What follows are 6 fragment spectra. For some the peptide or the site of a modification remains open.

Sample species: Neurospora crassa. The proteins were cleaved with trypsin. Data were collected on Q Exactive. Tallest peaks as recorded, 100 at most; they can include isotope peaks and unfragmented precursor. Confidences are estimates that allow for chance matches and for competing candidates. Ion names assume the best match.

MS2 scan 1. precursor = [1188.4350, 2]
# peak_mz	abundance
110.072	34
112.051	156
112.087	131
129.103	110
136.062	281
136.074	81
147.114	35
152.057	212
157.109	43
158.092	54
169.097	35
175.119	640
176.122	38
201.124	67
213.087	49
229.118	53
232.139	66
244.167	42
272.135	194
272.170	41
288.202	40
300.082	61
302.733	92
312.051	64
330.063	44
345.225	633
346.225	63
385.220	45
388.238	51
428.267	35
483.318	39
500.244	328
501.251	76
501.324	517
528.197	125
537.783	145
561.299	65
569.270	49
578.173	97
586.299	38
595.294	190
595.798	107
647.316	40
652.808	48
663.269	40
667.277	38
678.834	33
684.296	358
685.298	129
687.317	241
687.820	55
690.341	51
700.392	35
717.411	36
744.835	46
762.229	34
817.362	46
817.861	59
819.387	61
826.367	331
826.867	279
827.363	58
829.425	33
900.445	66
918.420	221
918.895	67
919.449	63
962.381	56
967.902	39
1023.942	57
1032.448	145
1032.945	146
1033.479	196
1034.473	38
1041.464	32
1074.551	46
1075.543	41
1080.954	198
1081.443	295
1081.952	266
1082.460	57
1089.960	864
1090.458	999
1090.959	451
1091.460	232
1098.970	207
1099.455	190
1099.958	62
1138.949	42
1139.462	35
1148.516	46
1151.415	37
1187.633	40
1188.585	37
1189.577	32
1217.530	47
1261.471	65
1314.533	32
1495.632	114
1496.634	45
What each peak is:
y1: 175.12
y2: 232.14
y3: 345.23
y5: 561.30
y6: 690.34
y7: 819.39
y9: 1033.48
y10: 1148.52
b2: 272.14
b3: 385.22
b4: 500.24
y1-H2O: 157.11
y1-NH3: 158.09
y8-H2O: 900.45
y11-H3PO4: 1217.53
y13-H3PO4: 1495.63
b5-H3PO4: 569.27
b6-H3PO4: 684.30
b8-H3PO4: 962.38
parent-H3PO4++: 1138.95
R-NH3 immonium: 112.09
Y immonium: 136.07
y1 isotope: 176.12
y3 isotope: 346.23
b4 isotope: 501.25
b6-H3PO4 isotope: 685.30
y13-H3PO4 isotope: 1496.63
Best candidate: RDLDS(+79.97)DYDS(+79.97)DDVEETDIGR as its M+1 isotope
Reliability: confident

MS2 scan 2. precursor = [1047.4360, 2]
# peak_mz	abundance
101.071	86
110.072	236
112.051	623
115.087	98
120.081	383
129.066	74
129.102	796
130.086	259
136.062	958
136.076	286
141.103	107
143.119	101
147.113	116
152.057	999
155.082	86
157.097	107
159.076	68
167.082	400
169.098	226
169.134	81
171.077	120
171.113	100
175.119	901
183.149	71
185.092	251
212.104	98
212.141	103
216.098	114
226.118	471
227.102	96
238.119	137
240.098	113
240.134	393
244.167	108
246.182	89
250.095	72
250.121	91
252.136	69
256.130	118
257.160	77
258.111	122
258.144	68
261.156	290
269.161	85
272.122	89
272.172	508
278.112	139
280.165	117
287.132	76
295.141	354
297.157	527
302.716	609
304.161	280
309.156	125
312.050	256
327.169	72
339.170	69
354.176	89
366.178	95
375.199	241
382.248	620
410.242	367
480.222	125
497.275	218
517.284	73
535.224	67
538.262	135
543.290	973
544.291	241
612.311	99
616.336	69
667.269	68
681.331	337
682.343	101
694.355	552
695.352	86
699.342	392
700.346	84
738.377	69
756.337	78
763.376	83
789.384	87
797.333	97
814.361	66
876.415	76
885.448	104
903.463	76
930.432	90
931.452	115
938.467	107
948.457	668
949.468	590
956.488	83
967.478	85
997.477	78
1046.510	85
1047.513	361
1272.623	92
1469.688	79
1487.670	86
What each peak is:
y1: 175.12
y2: 304.16
y3: 375.20
y5: 543.29
b2: 171.11
b3: 258.14
y2-NH3: 287.13
y6-H3PO4: 612.31
y7-H3PO4: 699.34
y9-H3PO4: 885.45
y10-H3PO4: 956.49
b3-H2O: 240.13
b4-H2O: 297.16
b5-H2O: 410.24
b6-H3PO4: 497.28
a2: 143.12
int(AAE): 272.12
Q immonium: 101.07
y5 isotope: 544.29
y7-H3PO4 isotope: 700.35
Best candidate: GLSGLS(+79.97)QSNDASVSS(+79.97)PAAER as its M+1 isotope
Reliability: tentative
Other contenders: GLS(+79.97)GLSQSNDASVSS(+79.97)PAAER as its M+1 isotope (doubtful); GLSGLSQS(+79.97)NDASVSS(+79.97)PAAER as its M+1 isotope (doubtful)

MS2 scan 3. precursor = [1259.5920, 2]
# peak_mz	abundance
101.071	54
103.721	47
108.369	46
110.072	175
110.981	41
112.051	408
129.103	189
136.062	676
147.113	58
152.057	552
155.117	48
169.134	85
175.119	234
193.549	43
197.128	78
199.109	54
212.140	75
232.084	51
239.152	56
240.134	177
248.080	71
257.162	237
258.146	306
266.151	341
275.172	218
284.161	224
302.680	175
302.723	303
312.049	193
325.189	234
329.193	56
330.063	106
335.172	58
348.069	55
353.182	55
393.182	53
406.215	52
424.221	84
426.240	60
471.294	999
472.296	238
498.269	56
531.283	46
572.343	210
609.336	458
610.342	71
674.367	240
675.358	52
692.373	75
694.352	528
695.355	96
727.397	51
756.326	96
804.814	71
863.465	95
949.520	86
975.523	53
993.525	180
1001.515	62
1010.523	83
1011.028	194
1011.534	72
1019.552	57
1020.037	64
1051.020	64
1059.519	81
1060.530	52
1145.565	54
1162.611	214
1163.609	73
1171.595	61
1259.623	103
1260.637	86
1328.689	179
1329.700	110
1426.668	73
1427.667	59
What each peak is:
y1: 147.11
y2: 275.17
y4: 471.29
y5: 572.34
y7: 863.47
y10: 1162.61
y12: 1426.67
y1-H2O: 129.10
y2-H2O: 257.16
y2-NH3: 258.15
y12-H3PO4: 1328.69
y20-H2O++: 1059.52
b3-H3PO4: 284.16
int(PPA): 266.15
int(PVQ): 325.19
int(PPAS): 353.18
int(PPASA): 424.22
Q immonium: 101.07
y4 isotope: 472.30
y10 isotope: 1163.61
y12-H3PO4 isotope: 1329.70
y12 isotope: 1427.67
Best candidate: T(+79.97)SLPPASAGKTPS(+79.97)PTTYQTPVQK as its M+1 isotope
Reliability: tentative
Other contenders: TS(+79.97)LPPASAGKTPS(+79.97)PTTYQTPVQK as its M+1 isotope (doubtful); TSLPPASAGKT(+79.97)PS(+79.97)PTTYQTPVQK as its M+1 isotope (doubtful)

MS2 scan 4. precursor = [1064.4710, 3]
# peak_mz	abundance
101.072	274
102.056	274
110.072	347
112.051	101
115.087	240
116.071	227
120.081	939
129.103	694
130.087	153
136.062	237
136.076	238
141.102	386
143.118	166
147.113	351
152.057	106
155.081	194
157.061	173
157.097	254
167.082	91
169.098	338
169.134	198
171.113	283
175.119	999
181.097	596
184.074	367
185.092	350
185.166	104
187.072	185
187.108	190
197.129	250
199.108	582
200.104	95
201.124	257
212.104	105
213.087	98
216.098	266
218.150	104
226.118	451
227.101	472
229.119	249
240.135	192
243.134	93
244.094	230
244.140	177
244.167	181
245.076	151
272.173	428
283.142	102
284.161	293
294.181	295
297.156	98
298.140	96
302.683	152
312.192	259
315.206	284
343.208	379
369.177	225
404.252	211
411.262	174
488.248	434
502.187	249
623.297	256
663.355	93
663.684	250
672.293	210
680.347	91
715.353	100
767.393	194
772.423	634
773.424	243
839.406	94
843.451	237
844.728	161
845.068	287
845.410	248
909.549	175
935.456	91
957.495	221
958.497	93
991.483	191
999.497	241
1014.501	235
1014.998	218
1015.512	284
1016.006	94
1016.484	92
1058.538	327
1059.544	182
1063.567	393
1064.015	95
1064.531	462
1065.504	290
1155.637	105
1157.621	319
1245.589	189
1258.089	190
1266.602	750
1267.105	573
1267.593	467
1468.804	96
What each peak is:
y1: 147.11
y4: 404.25
y8: 772.42
y9: 843.45
y10: 957.50
y11: 1058.54
y12: 1157.62
y15: 1468.80
b4: 502.19
y1-H2O: 129.10
y1-NH3: 130.09
a2: 244.14
E immonium: 102.06
y8 isotope: 773.42
y10 isotope: 958.50
y11 isotope: 1059.54
Best candidate: RDDDSDS(+79.97)M(+15.99)TSSSVELPTIVTNAPEAASGLK as its M+2 isotope
Reliability: doubtful
Other contenders: RDDDS(+79.97)DSM(+15.99)TSSSVELPTIVTNAPEAASGLK as its M+2 isotope (doubtful); RDDDSDSM(+15.99)T(+79.97)SSSVELPTIVTNAPEAASGLK as its M+2 isotope (doubtful); RDDDSDSM(+15.99)TSS(+79.97)SVELPTIVTNAPEAASGLK as its M+2 isotope (doubtful)

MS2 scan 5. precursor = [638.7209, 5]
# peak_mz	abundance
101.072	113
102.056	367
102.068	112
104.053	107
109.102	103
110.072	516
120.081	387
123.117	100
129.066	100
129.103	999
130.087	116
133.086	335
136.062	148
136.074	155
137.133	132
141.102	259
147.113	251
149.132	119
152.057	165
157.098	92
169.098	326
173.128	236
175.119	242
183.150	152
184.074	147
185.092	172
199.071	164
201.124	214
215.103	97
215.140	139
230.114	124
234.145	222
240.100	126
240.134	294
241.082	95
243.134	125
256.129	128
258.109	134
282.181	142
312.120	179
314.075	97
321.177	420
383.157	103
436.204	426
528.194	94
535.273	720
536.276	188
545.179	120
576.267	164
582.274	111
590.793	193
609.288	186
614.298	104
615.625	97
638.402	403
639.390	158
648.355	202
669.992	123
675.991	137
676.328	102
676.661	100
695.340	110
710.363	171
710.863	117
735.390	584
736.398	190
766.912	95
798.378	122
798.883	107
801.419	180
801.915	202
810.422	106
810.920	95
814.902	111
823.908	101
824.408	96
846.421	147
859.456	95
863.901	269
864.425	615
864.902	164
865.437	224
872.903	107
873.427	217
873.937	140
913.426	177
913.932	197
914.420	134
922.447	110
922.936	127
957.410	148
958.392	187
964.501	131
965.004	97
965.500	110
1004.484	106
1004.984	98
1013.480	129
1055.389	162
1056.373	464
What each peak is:
y1: 147.11
y2: 234.15
y3: 321.18
y4: 436.20
y5: 535.27
y6: 648.36
y7: 735.39
y8: 864.43
b15++: 872.90
b15+++: 582.27
y1-H2O: 129.10
y1-NH3: 130.09
y8-H2O: 846.42
b2-H2O: 240.13
b8-H2O: 958.39
b14-H2O++: 798.38
b15-H3PO4++: 823.91
b15-H2O++: 863.90
b16-H2O++: 913.43
b18-H2O++: 1013.48
a1: 102.06
int(SPA): 256.13
int(PAI): 282.18
M immonium: 104.05
H immonium: 110.07
Y immonium: 136.07
y5 isotope: 536.28
y7 isotope: 736.40
b14-H2O++ isotope: 798.88
b15-H3PO4++ isotope: 824.41
b16-H2O++ isotope: 913.93
Best candidate: EKS(+79.97)PPGYHDGRPVIMVLSPAIESIVDSSK as its M+1 isotope
Reliability: fairly confident

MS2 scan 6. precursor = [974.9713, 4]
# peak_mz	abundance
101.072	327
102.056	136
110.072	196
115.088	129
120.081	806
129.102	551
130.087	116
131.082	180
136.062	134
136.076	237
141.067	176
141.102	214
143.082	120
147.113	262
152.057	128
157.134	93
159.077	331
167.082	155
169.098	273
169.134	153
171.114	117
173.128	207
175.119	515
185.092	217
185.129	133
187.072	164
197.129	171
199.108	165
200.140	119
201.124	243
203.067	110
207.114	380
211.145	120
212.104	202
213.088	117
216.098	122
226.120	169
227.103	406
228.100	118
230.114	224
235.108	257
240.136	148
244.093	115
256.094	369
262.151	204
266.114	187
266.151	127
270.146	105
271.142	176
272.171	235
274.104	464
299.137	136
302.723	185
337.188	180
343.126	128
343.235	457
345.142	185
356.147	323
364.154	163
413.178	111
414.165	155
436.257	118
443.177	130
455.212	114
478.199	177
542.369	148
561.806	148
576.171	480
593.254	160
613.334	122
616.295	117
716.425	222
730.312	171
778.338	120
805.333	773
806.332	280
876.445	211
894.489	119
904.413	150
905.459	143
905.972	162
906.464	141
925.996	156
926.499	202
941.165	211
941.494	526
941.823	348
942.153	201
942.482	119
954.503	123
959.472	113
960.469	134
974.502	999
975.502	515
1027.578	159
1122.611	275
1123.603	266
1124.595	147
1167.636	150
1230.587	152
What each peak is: none made
Best candidate: not identified